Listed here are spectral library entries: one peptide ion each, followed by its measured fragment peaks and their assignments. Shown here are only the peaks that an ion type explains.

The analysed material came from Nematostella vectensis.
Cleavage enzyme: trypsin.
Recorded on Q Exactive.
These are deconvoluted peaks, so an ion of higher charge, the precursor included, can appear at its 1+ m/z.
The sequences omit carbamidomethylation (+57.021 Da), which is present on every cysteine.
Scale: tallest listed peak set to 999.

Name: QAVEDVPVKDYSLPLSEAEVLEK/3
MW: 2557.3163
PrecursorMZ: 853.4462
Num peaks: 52
182.09 28 b2-18
183.08 19 b2-17
183.15 82 internal-LP-28
197.13 18 internal-VP
200.10 62 b2
211.14 46 internal-LP
229.12 20 internal-VE
258.15 27 y2-18
276.15 25 y2
281.16 16 b3-18
282.14 40 b3-17
298.18 17 internal-SLP
299.17 65 b3
325.22 24 internal-PVK
344.14 52 internal-VED
389.24 53 y3
410.20 17 b4-18
427.22 23 internal-PLSE
440.25 26 internal-PVKD
488.31 48 y4
525.23 80 b5-18
526.22 100 b5-17
532.28 21 b10-18^2
543.24 41 b5
603.32 20 internal-PVKDY
617.35 23 y5
624.29 152 b6-18
627.30 55 internal-PLSEAE
642.31 71 b6
688.39 62 y6
690.35 124 internal-PVKDYS
721.35 19 b7-18
817.43 64 y7
820.42 64 b8-18
838.44 18 b8
904.46 292 y8
950.49 17 y17-17^2
1017.54 107 y9
1096.58 53 y10-18
1114.60 999 y10
1215.62 26 y22^2
1227.68 49 y11
1331.64 31 b12
1426.71 68 b13-18
1444.73 43 b13
1592.81 21 y14
1593.82 24 y14+i
1720.91 41 y15
1917.02 134 y17
2131.09 24 y19
2260.15 72 y20
2359.23 97 y21
Estimated confidence: 0.99

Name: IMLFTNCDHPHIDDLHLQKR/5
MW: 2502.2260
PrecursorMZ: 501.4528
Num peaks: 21
175.12 327 y1
217.14 828 a2
245.13 240 b2
431.27 107 y3
455.27 108 y7^2
544.36 349 y4
578.26 71 internal-PHIDD
681.42 186 y5
794.50 502 y6
1024.56 169 y8
1137.64 57 y9
1274.70 167 y10
1371.75 714 y11
1508.80 213 y12
1783.86 163 y14
1880.88 71 y15-17
1897.91 435 y15
1981.93 223 y16-17
1998.95 999 y16
2128.00 234 y17-18
2146.02 507 y17
Estimated confidence: 0.99